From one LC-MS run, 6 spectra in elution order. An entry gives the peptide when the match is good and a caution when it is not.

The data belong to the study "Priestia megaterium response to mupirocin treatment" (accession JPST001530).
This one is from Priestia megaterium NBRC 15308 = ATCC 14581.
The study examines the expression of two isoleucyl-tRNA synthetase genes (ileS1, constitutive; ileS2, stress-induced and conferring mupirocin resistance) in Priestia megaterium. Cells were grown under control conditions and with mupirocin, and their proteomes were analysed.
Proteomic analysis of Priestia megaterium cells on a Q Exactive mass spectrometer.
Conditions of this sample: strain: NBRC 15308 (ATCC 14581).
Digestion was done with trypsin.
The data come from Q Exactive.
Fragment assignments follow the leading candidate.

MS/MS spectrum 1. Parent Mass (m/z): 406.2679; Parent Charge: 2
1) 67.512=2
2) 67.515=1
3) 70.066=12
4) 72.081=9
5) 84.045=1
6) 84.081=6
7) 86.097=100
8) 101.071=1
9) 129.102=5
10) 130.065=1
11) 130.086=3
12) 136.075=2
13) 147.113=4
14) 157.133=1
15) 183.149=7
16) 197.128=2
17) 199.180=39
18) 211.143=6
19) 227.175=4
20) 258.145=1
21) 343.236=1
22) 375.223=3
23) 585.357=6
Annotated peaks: 70.066 -> imm P, 72.081 -> imm V, 84.045 -> imm E-H2O, 84.081 -> imm K-NH3, 86.097 -> imm L/I, 129.102 -> y1-H2O, 130.086 -> y1-NH3, 147.113 -> y1, 183.149 -> int LP-CO, 199.180 -> a2, 211.143 -> int LP, 227.175 -> b2, 258.145 -> y2-H2O, 375.223 -> y3, 585.357 -> y5
Plausible peptides: {"LLPLVEK": "doubtful", "LLPIVEK": "doubtful"}
The I/L forms fit the peaks equally well.

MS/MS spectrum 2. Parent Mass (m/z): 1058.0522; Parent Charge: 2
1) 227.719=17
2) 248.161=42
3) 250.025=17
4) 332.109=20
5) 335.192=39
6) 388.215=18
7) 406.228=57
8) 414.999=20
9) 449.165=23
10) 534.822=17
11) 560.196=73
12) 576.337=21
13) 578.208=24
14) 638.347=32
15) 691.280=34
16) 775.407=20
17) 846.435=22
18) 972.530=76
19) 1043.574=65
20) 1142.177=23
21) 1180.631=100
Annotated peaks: 248.161 -> y2, 332.109 -> b3, 335.192 -> y3, 388.215 -> y4-H2O, 406.228 -> y4, 576.337 -> y6, 578.208 -> b5-H2O, 846.435 -> b16-H2O²⁺, 972.530 -> y10, 1043.574 -> y11, 1180.631 -> y12
Plausible peptides: {"ESDYTLLLHAGPEIAVASTK": "fairly confident"}
Mass error: +0.1 ppm; From protein: Glutamine--fructose-6-phosphate aminotransferase [isomerizing] (glmS, A0A0B6ABH9); Location: 381-400

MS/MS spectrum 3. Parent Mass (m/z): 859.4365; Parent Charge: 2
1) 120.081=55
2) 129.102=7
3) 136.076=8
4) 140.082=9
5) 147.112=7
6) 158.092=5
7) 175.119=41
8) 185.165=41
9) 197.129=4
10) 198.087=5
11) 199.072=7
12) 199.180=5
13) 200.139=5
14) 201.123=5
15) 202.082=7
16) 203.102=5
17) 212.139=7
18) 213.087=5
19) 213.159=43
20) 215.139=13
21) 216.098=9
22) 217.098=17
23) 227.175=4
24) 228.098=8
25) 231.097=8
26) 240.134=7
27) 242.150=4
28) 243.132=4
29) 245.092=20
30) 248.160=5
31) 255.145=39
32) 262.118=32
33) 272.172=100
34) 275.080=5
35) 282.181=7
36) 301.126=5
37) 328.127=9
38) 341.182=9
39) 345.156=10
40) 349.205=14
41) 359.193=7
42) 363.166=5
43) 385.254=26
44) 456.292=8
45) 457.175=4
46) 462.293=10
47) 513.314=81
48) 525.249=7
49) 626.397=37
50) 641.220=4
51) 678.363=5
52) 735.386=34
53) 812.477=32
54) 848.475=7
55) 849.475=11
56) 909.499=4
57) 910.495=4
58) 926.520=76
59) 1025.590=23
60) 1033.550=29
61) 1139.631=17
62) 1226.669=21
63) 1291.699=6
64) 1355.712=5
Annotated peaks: 120.081 -> imm F, 158.092 -> y1-NH3, 175.119 -> y1, 198.087 -> int NT-H2O, 202.082 -> int SN, 203.102 -> int TE-CO, 213.087 -> int TE-H2O, 216.098 -> int NT, 231.097 -> int TE, 242.150 -> int LGA, 245.092 -> b2-NH3, 255.145 -> y2-NH3, 262.118 -> b2, 272.172 -> y2, 282.181 -> int AIP, 345.156 -> b3-H2O, 363.166 -> b3, 385.254 -> y3, 456.292 -> y4, 513.314 -> y5, 626.397 -> y6, 678.363 -> y12²⁺, 812.477 -> y7, 909.499 -> y8-NH3, 910.495 -> y8-NH3 M+1, 926.520 -> y8, 1025.590 -> y9, 1139.631 -> y10, 1226.669 -> y11, 1355.712 -> y12
Plausible peptides: {"FNTESNVNWLGAIPR": "confident"}
Mass error: +0.0 ppm; From protein: Glycosyl transferases group 1 family protein (BG04_3407, A0A0B6ADU0); Location: 253-267
Another precursor seems to contribute: VLITGSLGQIGSELTTK, charge 2, m/z 858.99; its peaks: 147.112 -> y1, 213.159 -> b2, 248.160 -> y2, 349.205 -> y3, 462.293 -> y4, 735.386 -> y7, 848.475 -> y8, 1033.550 -> y10

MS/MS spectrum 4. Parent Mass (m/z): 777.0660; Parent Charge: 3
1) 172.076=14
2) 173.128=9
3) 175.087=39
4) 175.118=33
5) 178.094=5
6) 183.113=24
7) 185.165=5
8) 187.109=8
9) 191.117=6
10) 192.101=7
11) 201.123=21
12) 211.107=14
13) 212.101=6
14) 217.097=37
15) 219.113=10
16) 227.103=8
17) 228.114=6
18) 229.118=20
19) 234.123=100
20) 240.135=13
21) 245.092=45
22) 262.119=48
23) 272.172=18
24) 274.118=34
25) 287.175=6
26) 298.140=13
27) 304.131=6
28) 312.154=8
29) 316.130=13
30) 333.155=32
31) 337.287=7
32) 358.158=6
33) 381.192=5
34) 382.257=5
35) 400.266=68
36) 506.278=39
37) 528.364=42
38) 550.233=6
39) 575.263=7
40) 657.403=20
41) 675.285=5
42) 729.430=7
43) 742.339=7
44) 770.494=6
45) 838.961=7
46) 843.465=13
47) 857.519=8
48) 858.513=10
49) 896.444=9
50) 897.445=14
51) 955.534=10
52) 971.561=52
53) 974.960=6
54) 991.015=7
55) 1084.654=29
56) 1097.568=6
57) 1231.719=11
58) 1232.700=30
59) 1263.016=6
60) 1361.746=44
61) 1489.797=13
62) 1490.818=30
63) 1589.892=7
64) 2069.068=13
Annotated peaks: 173.128 -> int SL-CO, 183.113 -> int SL-H2O, 187.109 -> int SV, 191.117 -> int FA-CO, 201.123 -> int SL, 211.107 -> int VE-H2O, 219.113 -> int FA, 229.118 -> int VE, 234.123 -> a2, 245.092 -> b2-NH3, 262.119 -> b2, 316.130 -> b3-NH3, 333.155 -> b3, 358.158 -> int VEE, 382.257 -> y3-H2O, 400.266 -> y3, 528.364 -> y4, 657.403 -> y5, 770.494 -> y6, 857.519 -> y7, 971.561 -> y8, 1084.654 -> y9, 1231.719 -> y10, 1489.797 -> y12
Plausible peptides: {"NFAGTYSVEEFINSLEKPRK": "confident"}
Mass error: +0.5 ppm; From protein: 6-phosphogluconate dehydrogenase, decarboxylating (gnd, A0A0B6AER6); Location: 51-70

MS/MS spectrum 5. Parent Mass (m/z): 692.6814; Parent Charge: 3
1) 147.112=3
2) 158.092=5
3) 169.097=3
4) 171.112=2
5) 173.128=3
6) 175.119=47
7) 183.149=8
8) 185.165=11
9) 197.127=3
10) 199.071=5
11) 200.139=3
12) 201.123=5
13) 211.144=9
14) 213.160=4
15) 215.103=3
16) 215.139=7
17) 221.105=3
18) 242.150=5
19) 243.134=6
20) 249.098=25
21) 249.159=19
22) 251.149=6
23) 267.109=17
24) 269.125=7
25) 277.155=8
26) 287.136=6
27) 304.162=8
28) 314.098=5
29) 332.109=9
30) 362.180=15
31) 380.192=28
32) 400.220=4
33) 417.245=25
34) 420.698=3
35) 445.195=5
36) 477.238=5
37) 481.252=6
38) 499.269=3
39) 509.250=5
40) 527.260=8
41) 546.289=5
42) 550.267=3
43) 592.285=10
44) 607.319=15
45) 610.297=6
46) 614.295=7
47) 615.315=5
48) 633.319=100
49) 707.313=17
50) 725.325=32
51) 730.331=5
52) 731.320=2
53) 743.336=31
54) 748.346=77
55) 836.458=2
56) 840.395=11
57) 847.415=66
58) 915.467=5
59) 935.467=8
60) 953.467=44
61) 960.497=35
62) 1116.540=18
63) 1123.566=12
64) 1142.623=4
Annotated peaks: 158.092 -> y1-NH3, 175.119 -> y1, 183.149 -> int PL-CO, 185.165 -> int LV-CO, 211.144 -> int PL, 213.160 -> int LV, 215.103 -> int VD, 215.139 -> int EI-CO, 243.134 -> int EI, 249.098 -> b2-H2O, 249.159 -> int LY-CO, 251.149 -> int HL, 267.109 -> b2, 277.155 -> int LY, 287.136 -> y2-NH3, 304.162 -> y2, 314.098 -> int DSE-H2O, 332.109 -> int DSE, 362.180 -> b3-H2O, 380.192 -> b3, 400.220 -> y3-NH3, 417.245 -> y3, 420.698 -> b7²⁺, 445.195 -> int DSEI, 477.238 -> b8²⁺, 499.269 -> a4, 509.250 -> b4-H2O, 527.260 -> b4, 546.289 -> y4, 610.297 -> b5-H2O, 615.315 -> b10²⁺, 633.319 -> y5, 725.325 -> b6-H2O, 730.331 -> y6-H2O, 731.320 -> y6-NH3, 743.336 -> b6, 748.346 -> y6, 840.395 -> b7, 847.415 -> y7, 935.467 -> b8-H2O, 953.467 -> b8, 960.497 -> y8, 1116.540 -> b9, 1123.566 -> y9
Plausible peptides: {"EHLFTDPLYLVDSEIER": "confident"}
Mass error: +0.6 ppm; From protein: Bacterial regulatory helix-turn-helix, lysR family protein (BG04_3623, A0A0B6AK70); Location: 157-173

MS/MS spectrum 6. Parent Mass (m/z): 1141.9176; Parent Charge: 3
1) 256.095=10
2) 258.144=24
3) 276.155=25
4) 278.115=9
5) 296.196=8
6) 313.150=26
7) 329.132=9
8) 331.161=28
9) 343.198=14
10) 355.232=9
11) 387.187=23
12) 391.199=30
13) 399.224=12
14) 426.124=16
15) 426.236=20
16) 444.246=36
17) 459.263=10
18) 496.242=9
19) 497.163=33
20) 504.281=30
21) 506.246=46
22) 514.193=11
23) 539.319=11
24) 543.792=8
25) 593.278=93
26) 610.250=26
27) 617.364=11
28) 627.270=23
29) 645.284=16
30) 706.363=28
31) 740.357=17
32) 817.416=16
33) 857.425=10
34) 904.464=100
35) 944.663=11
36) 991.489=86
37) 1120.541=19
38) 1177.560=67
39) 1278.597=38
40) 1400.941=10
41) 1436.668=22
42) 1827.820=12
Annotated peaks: 258.144 -> y2-H2O, 276.155 -> y2, 278.115 -> int NY, 313.150 -> b3-H2O, 331.161 -> b3, 343.198 -> int TQL, 355.232 -> int QLI, 387.187 -> y3-H2O, 391.199 -> int INY, 399.224 -> int DALV, 426.236 -> b4-H2O, 444.246 -> b4, 504.281 -> int LINY, 506.246 -> y4, 539.319 -> b5-H2O, 593.278 -> y5, 706.363 -> y6, 817.416 -> b7-NH3, 904.464 -> y8, 991.489 -> y9, 1120.541 -> y10, 1177.560 -> y11, 1278.597 -> y12, 1436.668 -> y14
Plausible peptides: {"TTQLINYLISNGSDALVIAGTTGESPTLSTEEK": "fairly confident"}
Mass error: +0.2 ppm; From protein: 4-hydroxy-tetrahydrodipicolinate synthase (dapA, A0A0B6APH5); Location: 26-58